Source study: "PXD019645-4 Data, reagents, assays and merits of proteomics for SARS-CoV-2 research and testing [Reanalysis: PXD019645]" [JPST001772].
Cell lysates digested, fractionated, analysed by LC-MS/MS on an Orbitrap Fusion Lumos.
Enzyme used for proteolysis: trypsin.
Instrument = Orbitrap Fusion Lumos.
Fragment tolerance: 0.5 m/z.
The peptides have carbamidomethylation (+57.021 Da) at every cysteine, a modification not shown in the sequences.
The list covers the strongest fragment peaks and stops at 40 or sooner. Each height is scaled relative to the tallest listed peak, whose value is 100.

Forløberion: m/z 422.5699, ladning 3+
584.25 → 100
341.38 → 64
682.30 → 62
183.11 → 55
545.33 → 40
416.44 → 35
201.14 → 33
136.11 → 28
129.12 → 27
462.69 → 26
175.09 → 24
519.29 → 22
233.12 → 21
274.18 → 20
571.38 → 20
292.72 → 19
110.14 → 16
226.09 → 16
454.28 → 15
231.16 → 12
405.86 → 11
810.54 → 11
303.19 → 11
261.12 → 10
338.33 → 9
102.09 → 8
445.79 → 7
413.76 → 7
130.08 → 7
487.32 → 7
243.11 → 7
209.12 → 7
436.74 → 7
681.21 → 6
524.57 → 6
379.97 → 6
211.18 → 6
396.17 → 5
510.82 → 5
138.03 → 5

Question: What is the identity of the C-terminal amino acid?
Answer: Arginine, i.e. R.

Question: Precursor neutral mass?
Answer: 1264.688 Da, which is the difference m/z − 1.00728 multiplied by 3.

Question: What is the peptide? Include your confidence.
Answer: {"EVLNKHELQR": "near certain, 99%"}

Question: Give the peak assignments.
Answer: 175.09 is y1, 303.19 is y2, 416.44 is y3, 545.33 is y4, 682.30 is y5, 341.38 is y5 2+, 810.54 is y6, 405.86 is y6 2+, 462.69 is y7 2+, 519.29 is y8 2+, 584.25 is b5, 292.72 is b5 2+, 211.18 is b2-H2O, 102.09 is a1, 201.14 is a2, 110.14 is imm(H)

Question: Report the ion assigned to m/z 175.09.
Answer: The ion observed at m/z 175.09 is y1. It represents the last residue (R), charge 1+.

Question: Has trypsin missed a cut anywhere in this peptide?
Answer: 1 in total, after K5.

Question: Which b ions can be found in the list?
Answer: b5.

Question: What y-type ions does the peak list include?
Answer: y1, y2, y3, y4, y5, y6, y7 and y8.